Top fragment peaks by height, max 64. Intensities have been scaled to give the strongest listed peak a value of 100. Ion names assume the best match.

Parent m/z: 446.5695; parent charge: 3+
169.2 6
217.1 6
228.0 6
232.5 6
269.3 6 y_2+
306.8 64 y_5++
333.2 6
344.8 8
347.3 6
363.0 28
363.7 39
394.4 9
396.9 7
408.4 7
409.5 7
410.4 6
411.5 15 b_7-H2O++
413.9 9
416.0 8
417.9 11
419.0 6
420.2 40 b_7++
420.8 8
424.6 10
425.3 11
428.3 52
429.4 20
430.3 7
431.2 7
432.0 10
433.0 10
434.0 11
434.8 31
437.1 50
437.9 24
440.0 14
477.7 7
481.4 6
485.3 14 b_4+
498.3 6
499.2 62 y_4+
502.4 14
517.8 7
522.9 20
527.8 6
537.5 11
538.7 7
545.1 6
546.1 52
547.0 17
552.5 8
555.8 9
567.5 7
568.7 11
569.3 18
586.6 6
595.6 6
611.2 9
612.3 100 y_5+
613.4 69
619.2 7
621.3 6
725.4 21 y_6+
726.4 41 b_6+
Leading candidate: HIYAQIIDDNK(+8.01)
Match probability: 0.99
Chemical formula: C53[13C]6H92N14[15N]2O19 | Bond coverage: 5 of 10 | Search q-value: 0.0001 | Protein: Large ribosomal subunit protein uL18 (rplR, A6QJ76) | Residues: 39-49

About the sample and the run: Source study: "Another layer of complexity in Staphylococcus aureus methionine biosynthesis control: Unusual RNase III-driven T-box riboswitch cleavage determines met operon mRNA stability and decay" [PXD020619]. Source species: Staphylococcus aureus subsp. aureus str. Newman. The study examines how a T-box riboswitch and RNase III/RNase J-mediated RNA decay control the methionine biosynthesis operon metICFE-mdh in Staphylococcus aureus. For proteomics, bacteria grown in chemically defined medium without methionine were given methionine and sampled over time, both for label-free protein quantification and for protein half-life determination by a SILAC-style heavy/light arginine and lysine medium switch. The enzyme used for digestion was trypsin. Ion dissociation was performed by CID. Fragments were measured at unit resolution, so match them within 0.5 m/z.